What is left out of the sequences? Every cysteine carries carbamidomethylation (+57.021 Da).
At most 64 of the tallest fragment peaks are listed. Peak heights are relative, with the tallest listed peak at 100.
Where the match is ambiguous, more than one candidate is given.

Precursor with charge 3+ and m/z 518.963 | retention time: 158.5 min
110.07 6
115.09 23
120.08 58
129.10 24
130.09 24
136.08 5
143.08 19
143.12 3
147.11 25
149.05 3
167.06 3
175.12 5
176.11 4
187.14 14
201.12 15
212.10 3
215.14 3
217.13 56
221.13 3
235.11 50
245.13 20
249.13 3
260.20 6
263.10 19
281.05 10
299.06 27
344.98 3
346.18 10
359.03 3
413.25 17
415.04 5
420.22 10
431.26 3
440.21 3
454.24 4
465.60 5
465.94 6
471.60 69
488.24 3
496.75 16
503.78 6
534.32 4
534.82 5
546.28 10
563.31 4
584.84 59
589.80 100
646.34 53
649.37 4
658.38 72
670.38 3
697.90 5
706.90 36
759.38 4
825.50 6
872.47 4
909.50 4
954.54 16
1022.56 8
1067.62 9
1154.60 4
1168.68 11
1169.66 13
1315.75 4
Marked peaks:
- 147.11: y1 +K
- 260.20: y2 +L
- 825.50: y6
- 413.25: y6(2+)
- 954.54: y7 +E
- 1067.62: y8 +L
- 534.32: y8(2+)
- 1168.68: y9 +T
- 584.84: y9(2+)
- 1315.75: y10 +F
- 658.38: y10(2+)
- 706.90: y11(2+) +P
- 471.60: y11(3+)
- 143.08: b2 +AA
- 129.10: y1-H2O
- 130.09: y1-NH3
- 649.37: y10-H2O(2+)
- 697.90: y11-H2O(2+)
- 115.09: a2
- 346.18: internal PFT
- 120.08: imm(F)
- 136.08: imm(Y)
- 534.82: y8(2+) isotope
Top hit: AAPFTLEYRVFLK (confidence 0.99)
Monoisotopic mass: 1553.8606 Da; Matched intensity: 49%; Source protein: Inorganic pyrophosphatase (Ppa1, Q9D819); Position in protein: 10-22; Organism: Mus musculus; Order taken from the database: Y8-F11

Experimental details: The sample is from Mus musculus. Sample conditions: material: primary hepatocytes; genotype: liver-specific Cluh knockout. Digest: trypsin. The mass spectrometer used was Q Exactive, with HCD as the fragmentation method.